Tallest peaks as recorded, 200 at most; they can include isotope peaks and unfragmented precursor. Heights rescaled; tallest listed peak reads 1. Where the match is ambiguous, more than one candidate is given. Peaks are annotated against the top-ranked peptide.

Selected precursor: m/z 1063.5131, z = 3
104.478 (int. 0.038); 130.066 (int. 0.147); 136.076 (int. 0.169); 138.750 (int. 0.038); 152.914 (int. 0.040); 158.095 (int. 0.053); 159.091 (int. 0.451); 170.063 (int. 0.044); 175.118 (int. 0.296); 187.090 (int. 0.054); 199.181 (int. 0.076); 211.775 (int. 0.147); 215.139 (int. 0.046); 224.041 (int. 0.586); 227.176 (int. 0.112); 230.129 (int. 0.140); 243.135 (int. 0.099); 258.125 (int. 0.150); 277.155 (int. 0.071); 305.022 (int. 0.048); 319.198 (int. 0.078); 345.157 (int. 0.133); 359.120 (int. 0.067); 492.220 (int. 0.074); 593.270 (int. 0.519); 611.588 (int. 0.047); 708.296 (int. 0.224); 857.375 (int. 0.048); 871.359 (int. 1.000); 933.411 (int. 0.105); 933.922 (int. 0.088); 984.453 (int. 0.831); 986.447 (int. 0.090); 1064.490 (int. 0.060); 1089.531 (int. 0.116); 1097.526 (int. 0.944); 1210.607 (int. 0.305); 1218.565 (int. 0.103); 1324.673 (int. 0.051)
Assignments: 871.36 y7, 1097.53 y9, 984.45 y8, 593.27 y5, 159.09 imm. W, 1210.61 y10, 175.12 y1, 708.30 y6, 136.08 imm. Y, 258.13 b2, 230.13 a2, 345.16 b3, 227.18 LL internal, 933.41 b17++, 243.14 EL internal, 199.18 LL-CO internal, 492.22 y4, 277.16 YL internal, 158.10 y1-NH3, 215.14 LT internal
Peptide: WASSYLTEAGREENAAELLLLYDTGMER
Estimated probability: 90%
Modifications: none
Elemental formula: C139H214N36O48S
Calculated mass: 3187.5132 Da
Mass error: +1.3 ppm
Bond coverage: 11 of 27
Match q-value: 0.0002
From protein: Release factor glutamine methyltransferase (prmC, P45873)
Observed mass: 3187.517 Da
Order not shown by the fragments: W1-A2, S4-E17, G25-E27

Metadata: This one is from Bacillus subtilis subsp. subtilis str. 168. Sample conditions: strain: 168. Cleavage enzyme: trypsin. Note that the instrument was Q Exactive.